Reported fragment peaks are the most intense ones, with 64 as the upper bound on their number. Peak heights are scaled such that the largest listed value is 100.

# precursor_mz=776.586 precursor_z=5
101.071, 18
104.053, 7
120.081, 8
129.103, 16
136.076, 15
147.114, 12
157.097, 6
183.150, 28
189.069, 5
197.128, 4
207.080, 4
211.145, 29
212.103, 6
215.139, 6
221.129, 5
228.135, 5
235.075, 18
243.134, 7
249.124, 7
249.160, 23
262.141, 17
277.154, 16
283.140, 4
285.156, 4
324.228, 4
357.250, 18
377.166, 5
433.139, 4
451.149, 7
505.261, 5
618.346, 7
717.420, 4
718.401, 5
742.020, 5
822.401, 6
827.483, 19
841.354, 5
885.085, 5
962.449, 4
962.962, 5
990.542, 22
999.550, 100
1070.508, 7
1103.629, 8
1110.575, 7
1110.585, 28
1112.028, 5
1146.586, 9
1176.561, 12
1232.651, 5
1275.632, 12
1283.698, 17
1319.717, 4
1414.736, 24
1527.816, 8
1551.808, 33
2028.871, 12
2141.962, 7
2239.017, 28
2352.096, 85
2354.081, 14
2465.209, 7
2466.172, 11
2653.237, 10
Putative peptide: LPITFVGPMENHDRSDNIGEEIMGVQPNAVLKDDK (prob. 90%)
Share of listed intensity explained: 60%; Bond coverage: 15 of 34; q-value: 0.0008; Protein: Uncharacterized protein YtoQ (ytoQ, O34305); Position in protein: 28-62; Precursor neutral mass: 3877.894 Da; Residues whose order the peaks leave open: L1-P2, T4-N17, I18-E20, V25-Q26, P27-A29
Ions assigned: {"imm. Q": 101.07, "imm. M": 104.05, "imm. F": 120.08, "y1-H2O": 129.10, "y1": 147.11, "VG internal": 157.10, "a2": 183.15, "MG internal": 189.07, "IT-H2O internal": 197.13, "b2": 211.15, "PN internal": 212.10, "IT internal": 215.14, "TF-CO internal": 221.13, "NI internal": 228.14, "EI internal": 243.13, "TF internal": 249.12, "y2": 262.14, "PNA internal": 283.14, "NIG internal": 285.16, "b3": 324.23, "y3": 377.17, "y4": 505.26, "y5": 618.35, "y6": 717.42, "b22³⁺": 822.40, "b24³⁺": 885.09, "b17²⁺": 962.45, "y9": 999.55, "y10-NH3": 1110.58, "b20²⁺": 1112.03, "b21²⁺": 1176.56, "y12": 1283.70, "y13": 1414.74, "y14": 1527.82, "b21": 2352.10, "b22": 2465.21, "b24": 2653.24}

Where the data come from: Taxonomy: Bacillus subtilis subsp. subtilis str. 168. The sample: strain: 168. The proteins had been digested by trypsin. The experiment used Q Exactive as its mass spectrometer.